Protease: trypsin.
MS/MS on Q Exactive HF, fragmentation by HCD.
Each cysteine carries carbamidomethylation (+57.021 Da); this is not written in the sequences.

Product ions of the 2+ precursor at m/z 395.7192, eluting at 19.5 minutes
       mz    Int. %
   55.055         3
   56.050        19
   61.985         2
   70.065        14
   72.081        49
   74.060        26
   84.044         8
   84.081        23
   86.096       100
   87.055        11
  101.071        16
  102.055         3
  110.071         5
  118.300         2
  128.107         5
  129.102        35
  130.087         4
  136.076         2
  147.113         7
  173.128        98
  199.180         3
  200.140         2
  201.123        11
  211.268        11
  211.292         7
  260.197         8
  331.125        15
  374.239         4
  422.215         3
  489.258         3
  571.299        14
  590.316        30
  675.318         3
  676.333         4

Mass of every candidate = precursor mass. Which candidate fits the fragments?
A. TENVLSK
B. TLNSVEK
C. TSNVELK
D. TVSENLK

The answer is TVSENLK, option D. Tally of matched b and y ions: 1 for A, 1 for B, 2 for C and 5 for D.

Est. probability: 0.95
Labelled peaks: immonium V = 72.081, a1 = 74.060, immonium E-H2O = 84.044, immonium K-NH3 = 84.081, immonium L/I = 86.096, immonium N = 87.055, immonium E = 102.055, y1-H2O = 129.102, y1-NH3 = 130.087, y1 = 147.113, a2 = 173.128, b2 = 201.123, y2 = 260.197, int(SEN) = 331.125, y3 = 374.239, y5 = 590.316